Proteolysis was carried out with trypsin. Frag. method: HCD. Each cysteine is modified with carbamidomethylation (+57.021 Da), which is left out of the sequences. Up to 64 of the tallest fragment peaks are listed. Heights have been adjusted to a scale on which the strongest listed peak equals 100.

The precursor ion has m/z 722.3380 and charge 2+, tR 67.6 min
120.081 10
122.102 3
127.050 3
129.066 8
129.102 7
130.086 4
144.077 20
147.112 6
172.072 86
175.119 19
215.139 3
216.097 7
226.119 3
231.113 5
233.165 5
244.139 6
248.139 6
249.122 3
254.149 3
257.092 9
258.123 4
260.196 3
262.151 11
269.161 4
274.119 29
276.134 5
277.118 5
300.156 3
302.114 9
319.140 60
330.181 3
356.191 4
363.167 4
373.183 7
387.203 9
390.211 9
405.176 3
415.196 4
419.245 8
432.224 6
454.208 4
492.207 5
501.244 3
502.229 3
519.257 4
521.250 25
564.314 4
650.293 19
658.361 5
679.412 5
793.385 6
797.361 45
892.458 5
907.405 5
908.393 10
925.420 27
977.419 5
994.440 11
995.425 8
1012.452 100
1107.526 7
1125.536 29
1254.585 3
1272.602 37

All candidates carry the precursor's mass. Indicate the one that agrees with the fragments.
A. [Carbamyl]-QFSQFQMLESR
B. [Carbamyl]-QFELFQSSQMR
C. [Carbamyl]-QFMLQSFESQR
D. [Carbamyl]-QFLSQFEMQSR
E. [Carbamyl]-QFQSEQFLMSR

D: [Carbamyl]-QFLSQFEMQSR. How many b and y ions match? 6 for A, 6 for B, 8 for C, 14 for D and 6 for E.

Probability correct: 99%
Annotation: immonium F 120.08 | a1 144.08 | b1 172.07 | y1 175.12 | internal SQ 216.10 | y2-H2O 244.14 | internal QF-CO 248.14 | internal FE-CO 249.12 | y2 262.15 | internal QF 276.13 | internal FE 277.12 | b2-NH3 302.11 | b2 319.14 | internal SQF 363.17 | y3-NH3 373.18 | y3 390.21 | internal QFE 405.18 | b3-NH3 415.20 | b3 432.22 | y7-H2O++ 454.21 | internal SQFE 492.21 | b4-H2O 501.24 | b4-NH3 502.23 | b4 519.26 | y4 521.25 | y5 650.29 | y6 797.36 | y7-H2O 907.41 | y7-NH3 908.39 | y7 925.42 | y8-H2O 994.44 | y8-NH3 995.43 | y8 1012.45 | y9-H2O 1107.53 | y9 1125.54 | y10-H2O 1254.59 | y10 1272.60